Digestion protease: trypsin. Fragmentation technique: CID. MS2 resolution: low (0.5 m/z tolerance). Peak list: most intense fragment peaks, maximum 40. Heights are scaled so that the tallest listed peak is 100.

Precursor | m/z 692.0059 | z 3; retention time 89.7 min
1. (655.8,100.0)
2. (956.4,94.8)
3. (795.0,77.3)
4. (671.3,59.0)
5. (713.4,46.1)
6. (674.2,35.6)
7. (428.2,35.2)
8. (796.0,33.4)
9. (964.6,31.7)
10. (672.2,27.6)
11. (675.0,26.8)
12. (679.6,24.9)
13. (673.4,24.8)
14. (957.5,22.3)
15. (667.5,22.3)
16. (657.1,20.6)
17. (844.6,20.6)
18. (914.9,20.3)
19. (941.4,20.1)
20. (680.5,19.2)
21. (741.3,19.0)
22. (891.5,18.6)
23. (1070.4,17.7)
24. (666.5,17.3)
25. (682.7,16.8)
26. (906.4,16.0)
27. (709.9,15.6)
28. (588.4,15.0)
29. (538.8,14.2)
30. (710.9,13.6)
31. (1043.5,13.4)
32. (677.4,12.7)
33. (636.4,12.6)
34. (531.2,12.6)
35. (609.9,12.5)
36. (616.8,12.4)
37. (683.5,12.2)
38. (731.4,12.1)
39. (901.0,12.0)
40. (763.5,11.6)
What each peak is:
531.2 → y5
731.4 → y7 +TV
891.5 → y8 +C(cam)
616.8 → y11(2+) +VEL
667.5 → y12(2+) +T
741.3 → b6
941.4 → b8 +TV
1070.4 → b9 +E
914.9 → b16(2+)
763.5 → b13-H2O(2+)
Plausible peptides:
* FDYSDITVELC(cam)TVDGLVK (90%)
Bonds covered: 8 of 17
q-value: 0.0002
Neutral mass: 2072.996 Da
Order not shown by the fragments: F1-I6, T12-V13, D14-L16, V17-K18